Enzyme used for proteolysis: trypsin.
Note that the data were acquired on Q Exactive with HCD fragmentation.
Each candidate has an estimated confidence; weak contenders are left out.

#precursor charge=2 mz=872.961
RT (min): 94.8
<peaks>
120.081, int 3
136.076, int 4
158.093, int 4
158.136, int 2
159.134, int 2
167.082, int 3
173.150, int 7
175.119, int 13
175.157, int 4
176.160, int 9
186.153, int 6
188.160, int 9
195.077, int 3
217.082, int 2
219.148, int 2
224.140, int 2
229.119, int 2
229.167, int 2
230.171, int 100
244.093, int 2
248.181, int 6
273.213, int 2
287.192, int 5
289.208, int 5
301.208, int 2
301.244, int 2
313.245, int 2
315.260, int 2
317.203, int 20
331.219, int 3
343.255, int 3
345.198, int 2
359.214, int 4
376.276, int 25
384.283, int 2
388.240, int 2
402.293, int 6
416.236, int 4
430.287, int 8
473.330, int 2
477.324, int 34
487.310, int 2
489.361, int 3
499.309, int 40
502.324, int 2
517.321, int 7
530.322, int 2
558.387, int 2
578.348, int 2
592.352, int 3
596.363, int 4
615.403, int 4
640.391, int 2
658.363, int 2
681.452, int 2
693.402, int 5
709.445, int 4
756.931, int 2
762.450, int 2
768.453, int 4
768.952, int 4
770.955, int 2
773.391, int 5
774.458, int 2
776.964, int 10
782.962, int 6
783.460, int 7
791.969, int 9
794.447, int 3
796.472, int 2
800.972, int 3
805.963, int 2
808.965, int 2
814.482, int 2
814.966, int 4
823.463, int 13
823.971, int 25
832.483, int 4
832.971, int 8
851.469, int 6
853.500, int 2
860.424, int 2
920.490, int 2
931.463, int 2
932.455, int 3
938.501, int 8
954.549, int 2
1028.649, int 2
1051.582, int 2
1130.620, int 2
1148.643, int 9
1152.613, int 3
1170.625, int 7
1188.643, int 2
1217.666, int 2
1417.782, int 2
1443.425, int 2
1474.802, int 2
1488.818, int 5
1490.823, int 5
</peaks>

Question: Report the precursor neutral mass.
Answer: 1743.907 Da, calculated as (m/z − 1.00728) × 2.

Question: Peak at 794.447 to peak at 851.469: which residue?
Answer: The gap comes to 57.022. The residue that fits is glycine (G), residue mass 57.021.

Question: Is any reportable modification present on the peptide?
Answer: Affirmative: a TMT 6/10/11-plex tag on the N-terminus, phosphorylation on S3 and a TMT 6/10/11-plex tag on K12.

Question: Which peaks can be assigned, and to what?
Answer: 376.276 = y1; 477.324 = y2; 592.352 = y3; 693.402 = y4; 794.447 = y5; 851.469 = y6; 938.501 = y7; 1051.582 = y8; 1148.643 = y9; 317.203 = b1; 430.287 = b2; 920.490 = y7-H2O; 1130.620 = y9-H2O; 1217.666 = y10-H3PO4; 499.309 = b3-H3PO4; 596.363 = b4-H3PO4; 709.445 = b5-H3PO4; 796.472 = b6-H3PO4; 853.500 = b7-H3PO4; 954.549 = b8-H3PO4; 1170.625 = b10-H3PO4; 289.208 = a1; 402.293 = a2; 823.971 = prec-H3PO4²⁺; 230.171 = cleaved tag

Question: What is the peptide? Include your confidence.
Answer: (tmt)-SLS(ph)PLSGTTDTK(tmt)
Chance of being right: 99%
Runners-up: none found

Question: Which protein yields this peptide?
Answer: Apoptotic chromatin condensation inducer in the nucleus (Acin1, Q9JIX8), residues 477 to 488.

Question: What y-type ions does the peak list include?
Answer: y1, y2, y3, y4, y5, y6, y7, y8 and y9.

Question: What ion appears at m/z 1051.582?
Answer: The m/z 1051.582 peak is y8, meaning the last 8 residues (LSGTTDTK), charge 1+.